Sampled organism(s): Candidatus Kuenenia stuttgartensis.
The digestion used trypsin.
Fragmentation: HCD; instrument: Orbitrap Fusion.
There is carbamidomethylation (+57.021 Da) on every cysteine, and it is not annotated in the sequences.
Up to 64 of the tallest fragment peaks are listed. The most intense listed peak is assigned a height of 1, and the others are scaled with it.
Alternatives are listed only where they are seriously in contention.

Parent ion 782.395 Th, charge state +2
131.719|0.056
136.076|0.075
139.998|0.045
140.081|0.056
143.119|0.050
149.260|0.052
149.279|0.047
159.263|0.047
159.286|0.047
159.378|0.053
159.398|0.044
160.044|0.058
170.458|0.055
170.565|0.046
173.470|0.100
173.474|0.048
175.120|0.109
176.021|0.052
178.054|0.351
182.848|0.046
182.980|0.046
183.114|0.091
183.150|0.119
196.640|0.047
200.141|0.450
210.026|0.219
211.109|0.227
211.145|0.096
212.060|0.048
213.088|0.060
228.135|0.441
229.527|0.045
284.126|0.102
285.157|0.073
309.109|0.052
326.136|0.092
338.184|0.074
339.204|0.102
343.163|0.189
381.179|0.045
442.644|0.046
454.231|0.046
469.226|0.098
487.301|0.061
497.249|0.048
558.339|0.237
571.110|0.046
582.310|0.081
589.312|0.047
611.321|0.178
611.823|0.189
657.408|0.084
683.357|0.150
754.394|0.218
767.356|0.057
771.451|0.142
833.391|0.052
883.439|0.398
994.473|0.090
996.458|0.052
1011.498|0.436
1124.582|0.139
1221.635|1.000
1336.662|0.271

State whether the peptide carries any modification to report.
No, there is none to report.

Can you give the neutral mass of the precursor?
By the relation M = (m/z − 1.00728) × 2, M is 1562.775 Da.

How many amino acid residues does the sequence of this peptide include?
It has 13 residues.

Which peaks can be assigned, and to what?
* 1221.635 = y(10)
* 200.141 = a(2)
* 228.135 = b(2)
* 1011.498 = y(8)
* 883.439 = y(7)
* 1336.662 = y(11)
* 211.109 = b(2)-NH3
* 754.394 = y(6)
* 343.163 = b(3)
* 611.823 = y(10)(2+)+i
* 611.321 = y(10)(2+)
* 683.357 = y(5)
* 1124.582 = y(9)
* 183.150 = internal PL-CO
* 175.120 = y(1)
* 339.204 = internal PLQ
* 469.226 = y(3)
* 211.145 = internal PL
* 326.136 = b(3)-NH3
* 994.473 = y(8)-NH3
* 582.310 = y(4)
* 136.076 = imm Y
* 338.184 = y(2)
* 213.088 = internal DP
* 497.249 = y(8)-H2O(2+)
* 454.231 = internal DPLQ

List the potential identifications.
NLDPLQEATLMYR
Probability correct: 99%

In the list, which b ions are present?
b2 and b3.

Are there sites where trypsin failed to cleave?
It has none.